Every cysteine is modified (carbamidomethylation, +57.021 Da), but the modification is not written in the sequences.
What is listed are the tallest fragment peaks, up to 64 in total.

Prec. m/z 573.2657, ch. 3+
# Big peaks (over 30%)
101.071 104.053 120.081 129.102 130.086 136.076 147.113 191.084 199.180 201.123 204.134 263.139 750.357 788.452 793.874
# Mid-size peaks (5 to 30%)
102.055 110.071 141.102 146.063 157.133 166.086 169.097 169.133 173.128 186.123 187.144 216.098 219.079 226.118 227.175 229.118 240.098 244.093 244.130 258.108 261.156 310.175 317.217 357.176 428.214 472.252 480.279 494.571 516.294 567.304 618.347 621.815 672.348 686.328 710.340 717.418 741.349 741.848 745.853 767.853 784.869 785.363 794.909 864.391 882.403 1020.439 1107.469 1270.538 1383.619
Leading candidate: MSQEERSFQDYLGK
Probability: 99%
PTMs: none
Chemical formula: C73H112N20O26S
Matched intensity: 55%
Cleavages seen: 7 of 13
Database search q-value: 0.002
From protein: Guanine nucleotide-binding protein-like 1 (GNL1, P36915)
Protein positions: 145-158
Species: Homo sapiens
Measured neutral mass: 1716.775 Da
Cleavage: one end was not made by the enzyme
Peak labels:
- y13++, 793.874
- y1-H2O, 129.102
- M immonium, 104.053
- y2, 204.134
- y1, 147.113
- Y immonium, 136.076
- y12++, 750.357
- F immonium, 120.081
- a2, 191.084
- Q immonium, 101.071
- y1-NH3, 130.086
- y11++, 686.328
- internal QE, 258.108
- internal QE-H2O, 240.098
- y4, 480.279
- y3, 317.217
- E immonium, 102.055
- y12-NH3++, 741.848
- b2, 219.079
- internal SQ, 216.098
- y13-NH3++, 785.363
- y2-H2O, 186.123
- internal QD, 244.093
- y13-H2O++, 784.869
- y12-H2O++, 741.349

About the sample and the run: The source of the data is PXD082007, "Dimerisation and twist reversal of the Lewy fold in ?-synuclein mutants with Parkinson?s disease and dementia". The sample originates from Homo sapiens. Sarkosyl-insoluble pellets dissolved in hexafluoroisopropanol, dried, reduced/alkylated in urea, digested with Lys-C then trypsin, desalted on C18/Poros R3 stage tips; label-free LC-MS/MS on Q Exactive Plus Orbitrap. The sample: material: brain; extract: sarkosyl-insoluble fraction; method: label-free LC-MS/MS, Q Exactive Plus. Cleavage enzyme: trypsin. Fragmentation mode: HCD.